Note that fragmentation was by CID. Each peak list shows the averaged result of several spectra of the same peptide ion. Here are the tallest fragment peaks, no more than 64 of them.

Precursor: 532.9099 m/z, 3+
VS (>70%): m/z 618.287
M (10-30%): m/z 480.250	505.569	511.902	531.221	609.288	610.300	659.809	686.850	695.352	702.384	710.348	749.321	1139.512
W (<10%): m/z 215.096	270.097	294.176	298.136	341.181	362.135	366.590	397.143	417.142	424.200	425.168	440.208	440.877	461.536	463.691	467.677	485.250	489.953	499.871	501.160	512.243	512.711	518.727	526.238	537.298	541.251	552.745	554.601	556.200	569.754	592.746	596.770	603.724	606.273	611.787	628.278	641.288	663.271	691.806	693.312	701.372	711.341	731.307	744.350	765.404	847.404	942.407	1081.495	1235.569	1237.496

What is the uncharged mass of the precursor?
The expression (m/z − 1.00728) × 3 evaluates to 1595.708 Da.

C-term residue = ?
Lysine (K)

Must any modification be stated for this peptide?
Yes, it bears oxidation on M3.

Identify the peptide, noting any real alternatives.
1. VDM(+15.99)PGSFHTEWFK: confident

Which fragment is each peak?
618.287 (y10++), 749.321 (y12++), 710.348 (y5), 659.809 (y11-CH4SO++), 609.288 (y4), 480.250 (y3), 610.300 (y4 M+1), 691.806 (y11++), 1235.569 (y10), 847.404 (y6), 693.312 (y5-NH3), 215.096 (b2), 294.176 (y2), 362.135 (b3), 1081.495 (y8), 711.341 (y5 M+1), 569.754 (y9++), 541.251 (y8++), 461.536 (y11+++), 298.136 (b3-CH4SO), 526.238 (int. PGSFH), 417.142 (int. DM(+15.99)PG), 424.200 (y6++)